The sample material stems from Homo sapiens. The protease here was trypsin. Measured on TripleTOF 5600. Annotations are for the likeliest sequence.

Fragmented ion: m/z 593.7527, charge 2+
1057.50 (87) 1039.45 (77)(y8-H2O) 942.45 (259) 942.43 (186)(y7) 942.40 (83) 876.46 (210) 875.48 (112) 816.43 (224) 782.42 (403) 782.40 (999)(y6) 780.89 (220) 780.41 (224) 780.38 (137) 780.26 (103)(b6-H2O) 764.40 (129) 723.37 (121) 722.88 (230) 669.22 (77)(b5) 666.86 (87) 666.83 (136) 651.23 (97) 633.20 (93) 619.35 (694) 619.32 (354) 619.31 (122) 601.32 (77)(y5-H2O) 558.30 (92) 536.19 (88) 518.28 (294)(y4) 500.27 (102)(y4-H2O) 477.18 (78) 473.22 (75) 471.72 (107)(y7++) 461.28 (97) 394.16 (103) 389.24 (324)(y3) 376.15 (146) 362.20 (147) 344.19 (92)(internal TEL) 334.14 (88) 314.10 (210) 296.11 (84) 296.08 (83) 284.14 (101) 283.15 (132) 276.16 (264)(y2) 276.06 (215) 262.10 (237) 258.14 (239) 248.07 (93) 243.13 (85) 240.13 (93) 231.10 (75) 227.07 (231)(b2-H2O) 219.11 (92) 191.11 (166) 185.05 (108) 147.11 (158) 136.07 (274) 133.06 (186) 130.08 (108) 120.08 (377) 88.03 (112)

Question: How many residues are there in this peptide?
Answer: 9 residues in total.

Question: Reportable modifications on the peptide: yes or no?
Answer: Yes, this peptide has acetylation on the N-terminus and carbamidomethylation on C3.

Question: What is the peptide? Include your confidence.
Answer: [Acetyl]-SDC[Carbamidomethyl]YTELEK
Probability correct: 99%
Could also be: none found

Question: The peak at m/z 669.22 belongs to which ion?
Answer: m/z 669.22 is due to b5, that is, the first 5 residues (SDCYT), charge 1+.

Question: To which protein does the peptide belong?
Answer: Protein S100-A16 (S100A16, Q96FQ6), residues 2 to 10.

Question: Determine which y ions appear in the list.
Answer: y2, y3, y4, y6 and y7.

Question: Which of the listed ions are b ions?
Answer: b5.